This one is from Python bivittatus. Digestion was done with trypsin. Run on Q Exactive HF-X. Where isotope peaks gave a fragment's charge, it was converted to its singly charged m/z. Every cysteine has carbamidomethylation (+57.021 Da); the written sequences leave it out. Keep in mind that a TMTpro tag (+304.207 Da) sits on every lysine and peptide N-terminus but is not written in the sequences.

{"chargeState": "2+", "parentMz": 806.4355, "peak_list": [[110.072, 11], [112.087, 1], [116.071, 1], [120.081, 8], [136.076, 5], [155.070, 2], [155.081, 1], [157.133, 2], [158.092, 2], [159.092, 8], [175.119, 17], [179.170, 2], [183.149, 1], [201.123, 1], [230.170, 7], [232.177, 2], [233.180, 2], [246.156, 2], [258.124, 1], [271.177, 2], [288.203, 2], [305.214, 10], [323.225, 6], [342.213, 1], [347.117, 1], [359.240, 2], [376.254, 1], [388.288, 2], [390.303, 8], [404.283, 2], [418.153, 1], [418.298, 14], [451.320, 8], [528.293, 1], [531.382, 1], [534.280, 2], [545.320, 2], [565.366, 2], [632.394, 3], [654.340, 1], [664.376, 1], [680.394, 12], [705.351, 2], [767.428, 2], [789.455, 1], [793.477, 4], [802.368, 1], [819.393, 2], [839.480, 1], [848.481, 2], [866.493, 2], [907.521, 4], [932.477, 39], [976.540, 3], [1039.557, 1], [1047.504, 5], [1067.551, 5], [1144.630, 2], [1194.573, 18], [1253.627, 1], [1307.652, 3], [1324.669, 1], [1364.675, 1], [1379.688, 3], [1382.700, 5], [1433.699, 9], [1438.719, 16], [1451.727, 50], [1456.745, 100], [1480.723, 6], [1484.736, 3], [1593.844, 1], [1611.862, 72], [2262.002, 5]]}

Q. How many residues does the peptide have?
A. Its length is 10 residues.

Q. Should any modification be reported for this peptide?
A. Nope.

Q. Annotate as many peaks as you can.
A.
175.119  y1
288.203  y2
359.240  y3
545.320  y4
705.351  y5
819.393  y6
932.477  y7
1047.504  y8
1194.573  y9
418.298  b1
565.366  b2
680.394  b3
793.477  b4
907.521  b5
1067.551  b6
1253.627  b7
1324.669  b8
158.092  y1-NH3
271.177  y2-NH3
342.213  y3-NH3
528.293  y4-NH3
802.368  y6-NH3
1307.652  b8-NH3
390.303  a1
1039.557  a6
1611.862  p
418.153  int. CWA
112.087  immonium R-NH3
120.081  immonium F
159.092  immonium W
305.214  tag ion

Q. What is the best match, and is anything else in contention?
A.
- IFDLNCWAIR, near certain, 99%

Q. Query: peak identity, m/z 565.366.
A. m/z 565.366 = b2; the first 2 residues (IF), charge 1+.